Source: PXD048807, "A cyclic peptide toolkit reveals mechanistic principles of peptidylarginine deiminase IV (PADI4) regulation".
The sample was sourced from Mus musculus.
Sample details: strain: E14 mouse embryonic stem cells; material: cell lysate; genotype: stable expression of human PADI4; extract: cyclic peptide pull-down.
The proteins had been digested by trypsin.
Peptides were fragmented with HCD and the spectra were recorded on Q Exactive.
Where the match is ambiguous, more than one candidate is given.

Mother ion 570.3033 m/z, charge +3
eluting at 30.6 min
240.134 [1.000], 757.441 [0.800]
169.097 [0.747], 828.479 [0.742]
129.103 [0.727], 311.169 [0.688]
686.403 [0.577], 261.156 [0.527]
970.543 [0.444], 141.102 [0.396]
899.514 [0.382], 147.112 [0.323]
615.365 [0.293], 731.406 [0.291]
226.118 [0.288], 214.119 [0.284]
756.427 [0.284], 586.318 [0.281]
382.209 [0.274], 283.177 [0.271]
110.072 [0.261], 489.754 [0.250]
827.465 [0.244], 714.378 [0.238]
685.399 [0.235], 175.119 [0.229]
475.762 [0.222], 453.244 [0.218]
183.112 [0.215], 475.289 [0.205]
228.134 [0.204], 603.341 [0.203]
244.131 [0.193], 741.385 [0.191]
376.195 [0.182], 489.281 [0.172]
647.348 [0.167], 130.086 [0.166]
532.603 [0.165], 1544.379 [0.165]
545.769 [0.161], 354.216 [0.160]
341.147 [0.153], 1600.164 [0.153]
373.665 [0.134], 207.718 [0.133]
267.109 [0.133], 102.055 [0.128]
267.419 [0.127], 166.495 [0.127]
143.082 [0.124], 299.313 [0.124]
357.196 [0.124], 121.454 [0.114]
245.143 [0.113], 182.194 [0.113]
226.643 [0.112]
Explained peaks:
102.06 → imm E
110.07 → imm H
129.10 → y(1)-H2O
130.09 → y(1)-NH3
147.11 → y(1)
228.13 → b(2)
244.13 → y(2)-NH3
261.16 → y(2)
357.20 → y(6)-H2O^2
475.29 → y(4)
489.75 → b(8)^2
586.32 → y(5)-NH3
603.34 → y(5)
714.38 → y(6)-NH3
731.41 → y(6)
741.39 → y(12)^2
827.47 → y(7)-NH3
Peptide call: INHEKNELQQTINK [90%]
Modified residues: none; Mass error: -1.4 ppm; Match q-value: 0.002; Species: Mus musculus; Observed mass: 1707.888 Da; Residues the ladder does not order: I1-N2, H3-L8, T11-I12